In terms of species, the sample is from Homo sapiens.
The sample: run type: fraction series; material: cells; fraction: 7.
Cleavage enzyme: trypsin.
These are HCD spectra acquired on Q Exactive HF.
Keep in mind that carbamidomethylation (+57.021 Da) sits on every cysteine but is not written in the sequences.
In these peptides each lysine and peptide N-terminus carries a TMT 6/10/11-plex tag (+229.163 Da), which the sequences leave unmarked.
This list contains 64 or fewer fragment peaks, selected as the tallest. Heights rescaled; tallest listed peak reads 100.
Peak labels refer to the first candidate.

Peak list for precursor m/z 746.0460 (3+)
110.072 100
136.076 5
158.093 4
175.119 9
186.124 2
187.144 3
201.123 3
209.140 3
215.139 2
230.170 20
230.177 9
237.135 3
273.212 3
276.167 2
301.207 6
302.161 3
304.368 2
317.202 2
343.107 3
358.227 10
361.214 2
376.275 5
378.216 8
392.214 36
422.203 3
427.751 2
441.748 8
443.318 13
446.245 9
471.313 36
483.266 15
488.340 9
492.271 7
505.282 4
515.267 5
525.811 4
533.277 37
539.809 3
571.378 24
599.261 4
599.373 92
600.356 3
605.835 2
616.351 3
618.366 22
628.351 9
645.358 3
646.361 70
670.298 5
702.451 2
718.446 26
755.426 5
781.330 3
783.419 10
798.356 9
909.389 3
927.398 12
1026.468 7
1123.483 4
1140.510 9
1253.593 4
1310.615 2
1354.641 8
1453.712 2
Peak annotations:
m/z 175.119: y1 +R
m/z 276.167: y2 +T
m/z 599.261: y4 +CY
m/z 670.298: y5 +A
m/z 798.356: y6 +Q
m/z 927.398: y7 +E
m/z 1026.468: y8 +V
m/z 1140.510: y9 +N
m/z 1253.593: y10 +L
m/z 1354.641: y11 +T
m/z 1453.712: y12 +V
m/z 317.202: b1 +S
m/z 446.245: b2 +E
m/z 533.277: b3 +S
m/z 646.361: b4 +I
m/z 783.419: b5 +H
m/z 392.214: b5^2
m/z 441.748: b6^2 +V
m/z 492.271: b7^2 +T
m/z 605.835: b9^2 +LN
m/z 158.093: y1-NH3
m/z 422.203: y3-NH3
m/z 781.330: y6-NH3
m/z 909.389: y7-H2O
m/z 1123.483: y9-NH3
m/z 515.267: b3-H2O
m/z 628.351: b4-H2O
m/z 483.266: b7-H2O^2
m/z 539.809: b8-H2O^2
m/z 505.282: a3
m/z 618.366: a4
m/z 755.426: a5
m/z 187.144: internal TL-CO
m/z 201.123: internal SI
m/z 209.140: internal HV-CO
m/z 215.139: internal TL
m/z 237.135: internal HV
m/z 110.072: imm. H
m/z 136.076: imm. Y
m/z 230.170: intact tag
Best hit: SESIHVTLNVEQACYTR - confident, 99%
PTMs: only the fixed ones
Calculated monoisotopic mass: 2235.1157 Da
Precursor mass error: +0.2 ppm
Explained intensity: 63%
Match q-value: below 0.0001
Protein: Unconventional myosin-Ie (MYO1E, Q12965)
Residues: 336-352
Species: Homo sapiens
Precursor neutral mass: 2235.116 Da
Order taken from the database: C14-Y15